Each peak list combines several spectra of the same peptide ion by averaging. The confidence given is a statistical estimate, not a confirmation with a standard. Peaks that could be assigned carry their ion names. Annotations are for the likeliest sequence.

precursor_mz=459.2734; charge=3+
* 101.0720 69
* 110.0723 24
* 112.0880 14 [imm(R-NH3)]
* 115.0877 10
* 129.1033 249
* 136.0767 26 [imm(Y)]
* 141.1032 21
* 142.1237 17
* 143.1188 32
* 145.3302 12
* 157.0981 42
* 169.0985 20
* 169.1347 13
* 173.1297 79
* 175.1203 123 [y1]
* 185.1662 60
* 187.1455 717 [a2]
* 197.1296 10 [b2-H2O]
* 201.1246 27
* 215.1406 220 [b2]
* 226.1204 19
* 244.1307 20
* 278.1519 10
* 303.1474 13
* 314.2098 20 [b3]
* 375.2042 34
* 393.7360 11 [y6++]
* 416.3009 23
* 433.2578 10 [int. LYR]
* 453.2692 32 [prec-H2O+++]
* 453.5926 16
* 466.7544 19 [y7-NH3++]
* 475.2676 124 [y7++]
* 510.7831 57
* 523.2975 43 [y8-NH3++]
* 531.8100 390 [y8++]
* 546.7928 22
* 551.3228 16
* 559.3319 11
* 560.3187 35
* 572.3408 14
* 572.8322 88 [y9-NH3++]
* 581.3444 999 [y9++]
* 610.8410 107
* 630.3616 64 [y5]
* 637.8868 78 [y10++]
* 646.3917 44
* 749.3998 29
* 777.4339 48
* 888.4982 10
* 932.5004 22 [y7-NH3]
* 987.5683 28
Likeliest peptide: TLVLYRPTKER [99%]
Chemical formula: C62H106N18O17; Calculated monoisotopic mass: 1374.7983 Da; Bond coverage: 7 of 10; Protein: RNA-binding protein YhbY (yhbY, P0AGK4); Protein positions: 81-91; Taxon: Escherichia coli

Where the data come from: The sample material stems from Escherichia coli. Precursor fragmentation: HCD.